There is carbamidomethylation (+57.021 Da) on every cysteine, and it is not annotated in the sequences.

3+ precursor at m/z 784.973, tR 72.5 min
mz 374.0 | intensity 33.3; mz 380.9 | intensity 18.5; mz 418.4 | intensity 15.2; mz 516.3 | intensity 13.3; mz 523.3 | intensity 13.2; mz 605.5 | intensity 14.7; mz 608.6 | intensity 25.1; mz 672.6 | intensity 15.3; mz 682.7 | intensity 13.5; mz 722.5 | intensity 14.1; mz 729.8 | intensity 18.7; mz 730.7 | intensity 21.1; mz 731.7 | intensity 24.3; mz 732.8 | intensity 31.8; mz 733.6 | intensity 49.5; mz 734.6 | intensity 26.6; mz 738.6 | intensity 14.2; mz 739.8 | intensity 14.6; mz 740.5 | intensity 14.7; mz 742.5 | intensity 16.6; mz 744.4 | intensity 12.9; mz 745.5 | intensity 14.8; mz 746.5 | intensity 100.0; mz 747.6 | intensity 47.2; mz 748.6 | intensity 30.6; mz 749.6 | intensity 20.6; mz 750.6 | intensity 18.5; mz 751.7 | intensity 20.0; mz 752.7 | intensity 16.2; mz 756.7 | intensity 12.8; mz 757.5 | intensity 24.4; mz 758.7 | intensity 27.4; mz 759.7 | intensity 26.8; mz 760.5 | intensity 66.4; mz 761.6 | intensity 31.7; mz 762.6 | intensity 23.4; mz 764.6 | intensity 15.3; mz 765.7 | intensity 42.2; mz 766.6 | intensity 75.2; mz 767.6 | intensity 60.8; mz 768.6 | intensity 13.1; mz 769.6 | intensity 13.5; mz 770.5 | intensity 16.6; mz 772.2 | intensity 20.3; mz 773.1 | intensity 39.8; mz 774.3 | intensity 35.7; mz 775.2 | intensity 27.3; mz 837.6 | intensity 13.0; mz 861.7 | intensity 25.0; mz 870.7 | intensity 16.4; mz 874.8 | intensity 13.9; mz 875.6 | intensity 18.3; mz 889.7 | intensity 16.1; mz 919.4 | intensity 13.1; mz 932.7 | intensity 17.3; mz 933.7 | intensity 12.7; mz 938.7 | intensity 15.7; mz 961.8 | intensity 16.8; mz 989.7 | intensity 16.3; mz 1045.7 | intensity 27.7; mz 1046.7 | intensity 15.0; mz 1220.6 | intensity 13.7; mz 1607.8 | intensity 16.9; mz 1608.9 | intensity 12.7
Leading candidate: unidentified
Measured neutral mass: 2351.897 Da

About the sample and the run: The sample originates from Homo sapiens. The sample: material: carotid atherosclerotic plaque tissue; clinical group: carotid atherosclerosis; method: SDS-PAGE in-gel tryptic digest, label-free LC-MS/MS; fraction: gel band 4. Protein cleavage by trypsin. For these spectra the fragmentation method was CID. Fragment masses are of low resolution, good to about 0.5 m/z.